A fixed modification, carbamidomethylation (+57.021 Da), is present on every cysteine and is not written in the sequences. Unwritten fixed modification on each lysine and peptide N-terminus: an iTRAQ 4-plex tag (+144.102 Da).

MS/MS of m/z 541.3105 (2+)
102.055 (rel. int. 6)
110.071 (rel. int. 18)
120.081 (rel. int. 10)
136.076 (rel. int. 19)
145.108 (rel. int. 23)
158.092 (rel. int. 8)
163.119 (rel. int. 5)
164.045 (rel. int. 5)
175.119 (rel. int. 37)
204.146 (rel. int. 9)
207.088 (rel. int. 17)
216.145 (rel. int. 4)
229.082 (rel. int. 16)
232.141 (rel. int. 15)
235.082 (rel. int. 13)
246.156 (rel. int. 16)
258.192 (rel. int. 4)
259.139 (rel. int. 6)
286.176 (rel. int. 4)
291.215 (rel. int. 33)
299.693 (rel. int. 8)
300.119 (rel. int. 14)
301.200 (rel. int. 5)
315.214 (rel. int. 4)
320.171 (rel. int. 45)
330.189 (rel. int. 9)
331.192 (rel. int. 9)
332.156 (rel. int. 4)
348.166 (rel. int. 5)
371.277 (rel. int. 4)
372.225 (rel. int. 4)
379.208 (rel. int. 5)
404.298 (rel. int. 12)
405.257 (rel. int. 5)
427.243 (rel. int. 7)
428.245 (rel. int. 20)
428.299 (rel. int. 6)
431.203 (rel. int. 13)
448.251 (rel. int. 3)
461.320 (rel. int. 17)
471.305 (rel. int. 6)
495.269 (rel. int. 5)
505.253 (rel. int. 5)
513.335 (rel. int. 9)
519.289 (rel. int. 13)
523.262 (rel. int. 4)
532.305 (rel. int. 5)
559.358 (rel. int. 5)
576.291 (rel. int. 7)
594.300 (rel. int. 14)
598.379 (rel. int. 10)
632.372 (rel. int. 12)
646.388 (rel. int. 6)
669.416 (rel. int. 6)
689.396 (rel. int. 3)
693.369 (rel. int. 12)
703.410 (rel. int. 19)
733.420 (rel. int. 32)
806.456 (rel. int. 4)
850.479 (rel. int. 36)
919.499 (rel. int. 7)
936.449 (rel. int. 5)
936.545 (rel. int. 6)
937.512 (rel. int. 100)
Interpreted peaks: 175.119: y_1+ +R | 559.358: y_5+ | 646.388: y_6+ +S | 703.410: y_7+ +G | 850.479: y_8+ +F | 232.141: b_1+ +S | 379.208: b_2+ +F | 523.262: b_4+ +GS | 594.300: b_5+ +A | 693.369: b_6+ +V | 806.456: b_7+ +L | 158.092: y_1-NH3+ | 259.139: y_2-NH3+ | 372.225: y_3-NH3+ | 505.253: b_4-H2O+ | 576.291: b_5-H2O+ | 204.146: a_1+ | 495.269: a_4+ | 532.305: parent-H2O++ | 120.081: Imm-F | 145.108: whole tag
ID: SFGSAVLTR (0.99)
Elemental formula: C45[13C]3H80N13[15N]O14 | Monoisotopic mass: 1080.6049 Da | Explained intensity: 30% | Backbone bonds with an ion: 8 of 8 | Source protein: Aquaporin-1 (Aqp1, Q02013) | Species: Mus musculus | Neutral mass: 1080.606 Da | Order not fixed by the main ion series: none

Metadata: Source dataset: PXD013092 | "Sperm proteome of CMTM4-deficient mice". This one is from Mus musculus. The sample: material: sperm; itraq mix: Cmtm4 knockout and wild type. Digestion of the proteins employed trypsin. The measurements were made on Q Exactive.